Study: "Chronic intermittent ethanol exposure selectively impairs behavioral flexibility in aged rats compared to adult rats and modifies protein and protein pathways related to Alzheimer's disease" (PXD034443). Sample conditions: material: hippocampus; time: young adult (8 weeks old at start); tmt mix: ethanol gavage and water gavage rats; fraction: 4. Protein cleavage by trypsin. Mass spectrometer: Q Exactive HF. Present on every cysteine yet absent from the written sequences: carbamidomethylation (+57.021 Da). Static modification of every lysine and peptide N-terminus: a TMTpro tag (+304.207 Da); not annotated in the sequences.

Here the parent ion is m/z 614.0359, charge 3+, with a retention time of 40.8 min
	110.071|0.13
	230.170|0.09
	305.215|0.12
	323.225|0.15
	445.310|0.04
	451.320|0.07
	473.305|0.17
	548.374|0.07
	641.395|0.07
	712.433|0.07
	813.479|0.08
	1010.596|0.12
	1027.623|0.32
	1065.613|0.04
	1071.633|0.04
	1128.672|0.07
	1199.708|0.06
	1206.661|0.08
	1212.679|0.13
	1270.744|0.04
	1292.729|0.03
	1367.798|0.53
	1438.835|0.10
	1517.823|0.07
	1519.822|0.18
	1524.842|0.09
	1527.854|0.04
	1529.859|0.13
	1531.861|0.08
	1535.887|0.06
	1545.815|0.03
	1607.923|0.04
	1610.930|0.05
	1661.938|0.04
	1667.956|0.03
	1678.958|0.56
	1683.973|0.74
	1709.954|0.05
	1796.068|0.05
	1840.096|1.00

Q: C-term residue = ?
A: Lysine, K.

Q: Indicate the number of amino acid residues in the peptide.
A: Number of residues: 12.

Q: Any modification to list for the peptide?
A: The answer is no.

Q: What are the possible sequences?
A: PAPAATPPERPK (0.99)

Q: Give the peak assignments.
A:
ion	m/z
y1	451.320
y2	548.374
y6	1027.623
y7	1128.672
y8	1199.708
y9	1270.744
y10	1367.798
y11	1438.835
b2	473.305
b4	641.395
b5	712.433
b6	813.479
b10	1292.729
y6-17	1010.596
a2	445.310
prec	1840.096
tag ion	305.215

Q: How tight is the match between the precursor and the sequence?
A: The mass error is -0.3 ppm, as the calculated m/z is 614.0361.

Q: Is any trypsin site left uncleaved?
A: No missed sites.

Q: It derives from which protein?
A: SH3 and multiple ankyrin repeat domains protein 3 (Shank3, Q9JLU4), residues 908 to 919; the same sequence is also encoded elsewhere (other genes: 1).